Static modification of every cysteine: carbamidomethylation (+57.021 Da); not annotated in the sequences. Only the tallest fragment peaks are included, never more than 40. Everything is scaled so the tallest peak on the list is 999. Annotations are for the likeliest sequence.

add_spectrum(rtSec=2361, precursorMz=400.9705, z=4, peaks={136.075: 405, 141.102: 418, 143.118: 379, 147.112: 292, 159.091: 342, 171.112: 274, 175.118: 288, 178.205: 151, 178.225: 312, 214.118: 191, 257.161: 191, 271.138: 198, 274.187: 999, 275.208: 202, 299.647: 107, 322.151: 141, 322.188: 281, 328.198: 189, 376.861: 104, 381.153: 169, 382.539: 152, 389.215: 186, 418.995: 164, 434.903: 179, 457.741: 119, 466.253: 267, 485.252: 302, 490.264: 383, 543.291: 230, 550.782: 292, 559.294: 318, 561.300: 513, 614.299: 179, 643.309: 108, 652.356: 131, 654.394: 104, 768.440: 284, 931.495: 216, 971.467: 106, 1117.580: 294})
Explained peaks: y1 +K 147.11 | y2 +K 275.21 | y5 +EHL 654.39 | y6 +N 768.44 | y7 +Y 931.50 | y7++ 466.25 | y8 +W 1117.58 | y8++ 559.29 | b2 +VA 171.11 | y7-NH3++ 457.74 | y8-NH3++ 550.78 | b5-H2O 652.36 | a2 143.12 | NEH internal 381.15 | Y immonium 136.08 | W immonium 159.09
Likeliest peptide: VAAK(+114.04)WYNEHLKK, secure, 99%
Precursor mass error: +0.5 ppm; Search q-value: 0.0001; Order not shown by the fragments: V1-A2, A3-K4, E8-L10

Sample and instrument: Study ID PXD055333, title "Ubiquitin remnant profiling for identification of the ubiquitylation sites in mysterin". The sample originates from Homo sapiens. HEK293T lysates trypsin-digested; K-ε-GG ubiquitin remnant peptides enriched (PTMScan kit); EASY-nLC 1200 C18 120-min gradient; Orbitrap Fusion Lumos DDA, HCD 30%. Conditions of this sample: strain: HEK293T; material: cells; genotype: mysterin RING finger mutant (H4014N) overexpression; extract: K-ε-GG ubiquitin remnant peptide enrichment. Proteolysis: trypsin. Spectra from Orbitrap Fusion Lumos, fragmentation method HCD.